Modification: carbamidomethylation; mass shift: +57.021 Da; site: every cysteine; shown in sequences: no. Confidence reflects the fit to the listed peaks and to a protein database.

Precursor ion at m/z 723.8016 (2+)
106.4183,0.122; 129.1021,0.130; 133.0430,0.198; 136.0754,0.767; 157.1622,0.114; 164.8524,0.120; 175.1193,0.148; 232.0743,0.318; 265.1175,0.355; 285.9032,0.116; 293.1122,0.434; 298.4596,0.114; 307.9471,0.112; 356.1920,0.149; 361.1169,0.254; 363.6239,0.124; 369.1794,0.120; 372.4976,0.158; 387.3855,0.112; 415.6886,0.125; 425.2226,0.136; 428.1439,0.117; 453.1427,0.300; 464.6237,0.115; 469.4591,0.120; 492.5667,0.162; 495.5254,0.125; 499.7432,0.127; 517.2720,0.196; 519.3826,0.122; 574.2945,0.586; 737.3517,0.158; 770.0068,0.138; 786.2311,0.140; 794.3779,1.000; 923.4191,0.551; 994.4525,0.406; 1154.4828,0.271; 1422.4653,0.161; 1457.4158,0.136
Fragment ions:
175.1193,y_1 +R
517.2720,y_5
574.2945,y_6 +G
737.3517,y_7 +Y
369.1794,y_7++
794.3779,y_8 +G
923.4191,y_9 +E
994.4525,y_10 +A
1154.4828,y_11 +C
293.1122,b_2 +YE
453.1427,b_3 +C
356.1920,y_3-NH3
265.1175,a_2
232.0743,internal CA
361.1169,internal ECA
133.0430,imm(C(cam))
136.0754,imm(Y)
Peptide call: YECAEGYGGSPTR
Match confidence: 99%
Molecular formula: C60H87N17O23S
Monoisotopic mass: 1445.5881 Da
Explained intensity: 68%
Bonds covered: 8 of 12
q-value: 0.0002

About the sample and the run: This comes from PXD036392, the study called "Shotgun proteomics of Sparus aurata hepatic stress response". Sample source (organism): Sparus aurata. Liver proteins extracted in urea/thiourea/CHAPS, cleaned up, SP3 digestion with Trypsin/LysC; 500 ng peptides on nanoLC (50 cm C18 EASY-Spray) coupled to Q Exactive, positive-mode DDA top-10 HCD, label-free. Proteins were cut into peptides with trypsin. The spectra were recorded on Q Exactive.